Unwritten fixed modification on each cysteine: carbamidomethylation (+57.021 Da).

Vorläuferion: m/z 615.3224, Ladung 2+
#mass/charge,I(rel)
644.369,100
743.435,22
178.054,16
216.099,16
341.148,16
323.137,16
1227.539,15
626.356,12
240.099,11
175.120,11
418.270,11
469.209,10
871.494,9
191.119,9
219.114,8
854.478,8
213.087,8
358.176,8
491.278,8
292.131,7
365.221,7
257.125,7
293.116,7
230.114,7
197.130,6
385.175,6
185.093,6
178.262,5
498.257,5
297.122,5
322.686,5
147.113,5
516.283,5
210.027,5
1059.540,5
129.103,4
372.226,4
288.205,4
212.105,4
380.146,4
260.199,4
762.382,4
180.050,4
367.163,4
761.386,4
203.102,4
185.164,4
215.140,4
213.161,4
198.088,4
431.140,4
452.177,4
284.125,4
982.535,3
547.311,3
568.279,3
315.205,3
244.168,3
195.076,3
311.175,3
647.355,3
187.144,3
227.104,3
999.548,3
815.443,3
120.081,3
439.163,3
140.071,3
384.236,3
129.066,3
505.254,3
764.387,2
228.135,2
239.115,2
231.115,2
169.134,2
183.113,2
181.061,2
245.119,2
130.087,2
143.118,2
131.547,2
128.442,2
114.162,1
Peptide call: ETQQVPEGTLK
Probability correct: 99%
Formula: C52H88N14O20
Calculated mass: 1228.6299 Da
Mass error: +0.3 ppm
Intensity explained: 55%
Cleavages seen: 8 of 10
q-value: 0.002
From protein: Nucleolus and neural progenitor protein (Nepro, Q8R2U2)
Organism: Mus musculus
Neutral mass: 1228.630 Da
Fragment assignments:
129.103: y1-H2O
130.087: y1-NH3
147.113: y1
169.134: int. VP-CO
187.144: int. TL-CO
197.130: int. VP
203.102: a2
212.105: int. TQ-H2O
213.087: b2-H2O
215.140: int. TL
227.104: int. PE
228.135: int. QV
230.114: int. TQ
257.125: int. QQ
260.199: y2
284.125: int. PEG
322.686: y6 2+
341.148: b3-H2O
358.176: int. TQQ
372.226: y7 2+
385.175: int. PEGT
418.270: y4
469.209: b4-H2O
491.278: y9-H2O 2+
498.257: int. PEGTL
547.311: y5
568.279: b5-H2O
626.356: y6-H2O
644.369: y6
743.435: y7
854.478: y8-NH3
871.494: y8
982.535: y9-NH3
999.548: y9

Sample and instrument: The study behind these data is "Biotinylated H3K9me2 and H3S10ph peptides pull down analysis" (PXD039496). Sampled organism(s): Mus musculus. Mouse spermatogonial stem cells were differentiated in vitro for 48 h by co-culture with testicular somatic cells, and lysates were used for pull-down with biotinylated histone H3 peptides. Unmodified H3, H3K9me2 and H3S10ph peptide baits (three replicates each) were compared to identify modification-specific binding proteins. Cleavage enzyme: trypsin. Acquired on Orbitrap Fusion Lumos. Peaks come from MaxQuant's processed lists, in which most multiply charged fragments are given as 1+.